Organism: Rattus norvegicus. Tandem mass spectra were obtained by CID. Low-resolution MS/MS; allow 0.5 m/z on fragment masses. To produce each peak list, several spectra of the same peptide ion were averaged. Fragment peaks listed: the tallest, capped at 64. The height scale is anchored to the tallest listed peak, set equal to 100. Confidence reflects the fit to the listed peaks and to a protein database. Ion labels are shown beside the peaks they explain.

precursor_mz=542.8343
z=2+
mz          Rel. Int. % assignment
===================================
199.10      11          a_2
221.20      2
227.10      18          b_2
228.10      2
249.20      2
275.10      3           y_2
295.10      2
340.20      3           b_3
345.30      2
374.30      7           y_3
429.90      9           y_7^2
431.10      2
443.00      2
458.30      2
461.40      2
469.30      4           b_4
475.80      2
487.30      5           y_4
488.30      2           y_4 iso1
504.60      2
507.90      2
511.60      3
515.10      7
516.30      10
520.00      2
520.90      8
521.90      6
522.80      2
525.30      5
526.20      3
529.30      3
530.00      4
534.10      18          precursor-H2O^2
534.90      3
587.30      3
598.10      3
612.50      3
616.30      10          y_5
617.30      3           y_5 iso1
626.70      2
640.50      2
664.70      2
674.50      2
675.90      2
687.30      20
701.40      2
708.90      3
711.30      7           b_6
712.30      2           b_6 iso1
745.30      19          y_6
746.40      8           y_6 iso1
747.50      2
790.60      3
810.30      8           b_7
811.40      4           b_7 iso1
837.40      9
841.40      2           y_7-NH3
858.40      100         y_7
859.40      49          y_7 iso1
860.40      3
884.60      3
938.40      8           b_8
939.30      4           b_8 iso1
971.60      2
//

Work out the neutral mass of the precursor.
1083.654 Da, i.e. (m/z − 1.00728) × 2.

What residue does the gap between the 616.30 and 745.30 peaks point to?
A gap of 129.00 fits glutamate (E), residue mass 129.04.

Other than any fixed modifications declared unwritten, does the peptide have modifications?
No reportable modification.

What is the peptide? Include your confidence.
1. IILEELVQK (near certain, 99%)

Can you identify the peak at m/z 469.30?
Assignment for m/z 469.30: b_4, i.e. the first 4 residues (IILE), charge 1+.

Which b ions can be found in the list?
b2, b3, b4, b6, b7 and b8.